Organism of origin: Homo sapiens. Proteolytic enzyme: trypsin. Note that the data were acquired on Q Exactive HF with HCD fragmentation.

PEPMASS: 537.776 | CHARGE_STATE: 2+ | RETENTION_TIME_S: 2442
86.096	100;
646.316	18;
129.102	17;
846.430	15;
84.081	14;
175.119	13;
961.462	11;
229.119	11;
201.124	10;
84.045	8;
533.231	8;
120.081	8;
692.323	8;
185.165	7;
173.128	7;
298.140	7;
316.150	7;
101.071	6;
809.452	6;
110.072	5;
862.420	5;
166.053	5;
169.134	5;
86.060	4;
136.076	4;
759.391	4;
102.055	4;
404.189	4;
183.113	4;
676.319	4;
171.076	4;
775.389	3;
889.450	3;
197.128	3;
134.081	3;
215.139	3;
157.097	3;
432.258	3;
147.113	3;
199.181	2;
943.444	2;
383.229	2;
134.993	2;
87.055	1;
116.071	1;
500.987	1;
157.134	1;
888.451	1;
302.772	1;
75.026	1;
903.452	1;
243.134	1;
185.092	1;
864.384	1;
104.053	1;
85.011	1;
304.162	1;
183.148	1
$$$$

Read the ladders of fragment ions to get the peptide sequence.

The precursor has m/z 537.776 and charge 2+, which gives a neutral mass of 1073.537 Da.

Beginning at water plus a proton (19.018), read the y ions from the C-terminus:
y1 175.119: +156.101 = R
y3 404.189: +229.070 = a mass that would fit D + N
y4 533.231: +129.042 = E
y5 646.316: +113.085 = L/I
y7 846.430: +200.114 = a mass that would fit L/I + S, or T + V
y8 961.462: +115.032 = D
Whole peptide (MH+) minus the last y ion: 113.08 = L/I

b series read N-terminus first; origin at a proton (1.007):
b2 229.119: +228.112 = a mass that would fit D + L/I, or E + V, or M + P
b3 316.150: +87.031 = S

The complement of y 646.316 lies 113.09 from b 316.150: L/I

That gives LDSLLE(229.070 Da)R; these steps do not settle the rest. L = Leu or Ile.

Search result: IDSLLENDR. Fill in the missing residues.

229.070 Da is ND, whose residues add up to 229.070.
Peptide mass: 1073.535 Da (calculated).

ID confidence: 99%
What each peak is:
84.045	Imm-E-H2O
86.096	Imm-L/I
87.055	Imm-N
102.055	Imm-E
175.119	y1
201.124	a2
215.139	internal-LE-CO
229.119	b2
243.134	internal-LE
298.140	b3-H2O
316.150	b3
404.189	y3
533.231	y4
646.316	y5
846.430	y7
943.444	y8-H2O
961.462	y8